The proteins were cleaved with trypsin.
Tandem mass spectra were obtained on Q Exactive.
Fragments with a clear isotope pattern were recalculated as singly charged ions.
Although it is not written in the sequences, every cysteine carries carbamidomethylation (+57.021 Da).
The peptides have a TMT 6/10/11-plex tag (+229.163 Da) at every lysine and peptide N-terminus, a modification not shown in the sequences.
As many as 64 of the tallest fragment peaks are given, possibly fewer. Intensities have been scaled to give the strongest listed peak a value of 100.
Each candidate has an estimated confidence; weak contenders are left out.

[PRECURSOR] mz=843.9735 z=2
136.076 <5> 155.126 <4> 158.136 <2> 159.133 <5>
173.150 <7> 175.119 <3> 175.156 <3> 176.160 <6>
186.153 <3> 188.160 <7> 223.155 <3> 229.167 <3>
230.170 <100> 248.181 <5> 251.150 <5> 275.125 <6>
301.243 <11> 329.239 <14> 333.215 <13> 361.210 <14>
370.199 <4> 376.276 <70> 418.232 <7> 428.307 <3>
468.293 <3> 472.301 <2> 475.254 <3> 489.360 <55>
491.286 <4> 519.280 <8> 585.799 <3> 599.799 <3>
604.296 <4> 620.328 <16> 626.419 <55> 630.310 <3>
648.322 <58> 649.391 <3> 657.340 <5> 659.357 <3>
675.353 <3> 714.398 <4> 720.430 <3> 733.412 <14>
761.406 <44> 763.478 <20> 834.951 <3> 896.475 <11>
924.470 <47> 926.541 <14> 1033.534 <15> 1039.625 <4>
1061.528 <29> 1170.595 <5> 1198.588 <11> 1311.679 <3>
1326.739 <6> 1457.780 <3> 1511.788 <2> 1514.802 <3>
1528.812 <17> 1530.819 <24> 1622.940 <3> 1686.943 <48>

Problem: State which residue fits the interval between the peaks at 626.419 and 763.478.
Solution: That is a gap of 137.059, so it matches histidine (H) (residue mass 137.059).

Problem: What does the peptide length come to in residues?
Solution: 10 residues long.

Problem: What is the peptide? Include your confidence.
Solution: MGTEIYHHLK [confident]

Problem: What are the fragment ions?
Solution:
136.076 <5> [immonium Y] 155.126 <4> [?] 158.136 <2> [?] 159.133 <5> [?]
173.150 <7> [?] 175.119 <3> [?] 175.156 <3> [?] 176.160 <6> [?]
186.153 <3> [?] 188.160 <7> [?] 223.155 <3> [int HL-CO] 229.167 <3> [?]
230.170 <100> [intact tag] 248.181 <5> [?] 251.150 <5> [int HL] 275.125 <6> [int HH]
301.243 <11> [?] 329.239 <14> [?] 333.215 <13> [a1+] 361.210 <14> [b1+]
370.199 <4> [?] 376.276 <70> [y1+] 418.232 <7> [b2+] 428.307 <3> [?]
468.293 <3> [?] 472.301 <2> [?] 475.254 <3> [?] 489.360 <55> [y2+]
491.286 <4> [a3+] 519.280 <8> [b3+] 585.799 <3> [?] 599.799 <3> [b8++]
604.296 <4> [?] 620.328 <16> [a4+] 626.419 <55> [y3+] 630.310 <3> [b4-H2O+]
648.322 <58> [b4+] 649.391 <3> [?] 657.340 <5> [?] 659.357 <3> [?]
675.353 <3> [?] 714.398 <4> [?] 720.430 <3> [?] 733.412 <14> [a5+]
761.406 <44> [b5+] 763.478 <20> [y4+] 834.951 <3> [?] 896.475 <11> [a6+]
924.470 <47> [b6+] 926.541 <14> [y5+] 1033.534 <15> [a7+] 1039.625 <4> [y6+]
1061.528 <29> [b7+] 1170.595 <5> [a8+] 1198.588 <11> [b8+] 1311.679 <3> [b9+]
1326.739 <6> [y9+] 1457.780 <3> [?] 1511.788 <2> [?] 1514.802 <3> [?]
1528.812 <17> [?] 1530.819 <24> [?] 1622.940 <3> [?] 1686.943 <48> [precursor+]

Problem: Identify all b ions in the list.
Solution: b1, b2, b3, b4, b5, b6, b7, b8 and b9.